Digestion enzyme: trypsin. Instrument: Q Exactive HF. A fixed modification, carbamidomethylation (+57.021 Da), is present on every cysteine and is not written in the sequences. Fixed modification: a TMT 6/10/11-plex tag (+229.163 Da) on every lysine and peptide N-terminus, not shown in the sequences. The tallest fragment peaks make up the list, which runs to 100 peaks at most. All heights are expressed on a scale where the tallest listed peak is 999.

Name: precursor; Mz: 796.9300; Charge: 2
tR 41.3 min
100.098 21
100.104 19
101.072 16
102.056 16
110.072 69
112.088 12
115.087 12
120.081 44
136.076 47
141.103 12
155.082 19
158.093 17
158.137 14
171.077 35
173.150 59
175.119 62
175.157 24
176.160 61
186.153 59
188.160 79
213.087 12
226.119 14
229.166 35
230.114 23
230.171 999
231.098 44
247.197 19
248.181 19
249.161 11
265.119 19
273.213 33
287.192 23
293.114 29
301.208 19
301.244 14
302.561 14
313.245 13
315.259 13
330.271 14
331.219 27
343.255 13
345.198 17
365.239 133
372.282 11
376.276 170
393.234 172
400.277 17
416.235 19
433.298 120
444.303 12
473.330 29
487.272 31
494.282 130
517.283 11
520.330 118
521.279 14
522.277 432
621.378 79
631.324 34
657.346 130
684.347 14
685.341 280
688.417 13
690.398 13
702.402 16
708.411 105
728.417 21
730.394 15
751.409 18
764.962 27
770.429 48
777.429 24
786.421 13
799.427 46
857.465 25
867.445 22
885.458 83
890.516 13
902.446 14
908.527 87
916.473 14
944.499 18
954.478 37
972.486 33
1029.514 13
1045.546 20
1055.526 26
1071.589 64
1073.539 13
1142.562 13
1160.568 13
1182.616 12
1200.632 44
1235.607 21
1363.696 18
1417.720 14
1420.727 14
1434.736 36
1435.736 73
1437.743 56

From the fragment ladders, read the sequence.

The neutral mass is 1591.845 Da for the 2+ precursor at m/z 796.9300.

The y series is read from the C-terminus and starts from water plus a proton (19.018):
y1 376.276: +357.258 = K(+229.16)
y2 433.298: +57.022 = G
y3 520.330: +87.032 = S
y4 621.378: +101.048 = T
y5 708.411: +87.033 = S
y7 908.527: +200.116 = possibly L/I + S, or T + V (order not shown)
y8 1071.589: +163.062 = Y
y9 1200.632: +129.043 = E
Delta mass, final y ion to intact peptide (MH+): 392.22 = Y with the terminal +229.16

Here is the b series, read from the N-terminus and starting from a proton (1.007):
b1 393.234: +392.227 = Y with the terminal +229.16
b2 522.277: +129.043 = E
b3 685.341: +163.064 = Y
b5 885.458: +200.117 = possibly L/I + S, or T + V (order not shown)
b6 972.486: +87.028 = S
b7 1073.539: +101.053 = T
b8 1160.568: +87.029 = S
From the final b ion to the whole peptide (MH+ minus water): 414.27 = possibly G + K(+229.16) (order not shown)

That gives YEY<gap 200.117>STSGK; these steps do not settle the rest.

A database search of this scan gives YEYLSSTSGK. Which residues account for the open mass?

- LS: calculated 200.116, observed 200.117
Peptide mass: 1591.850 Da (calculated).

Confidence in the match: fairly confident, 90%
Peak assignments:
* 230.17 = whole tag
* 522.28 = b2
* 685.34 = b3
* 393.23 = b1
* 376.28 = y1
* 365.24 = a1
* 657.35 = a3
* 494.28 = a2
* 433.30 = y2
* 520.33 = y3
* 708.41 = y5
* 908.53 = y7
* 885.46 = b5
* 621.38 = y4
* 1071.59 = y8
* 136.08 = Imm-Y
* 1200.63 = y9
* 954.48 = b6-H2O
* 972.49 = b6
* 293.11 = int(EY)
* 1055.53 = b7-H2O
* 857.47 = a5
* 777.43 = y6-H2O
* 867.45 = b5-H2O
* 1045.55 = a7
* 265.12 = int(EY-CO)
* 944.50 = a6
* 102.06 = Imm-E
* 1073.54 = b7
* 1142.56 = b8-H2O
* 690.40 = y5-H2O
* 1160.57 = b8
* 890.52 = y7-H2O
* 1182.62 = y9-H2O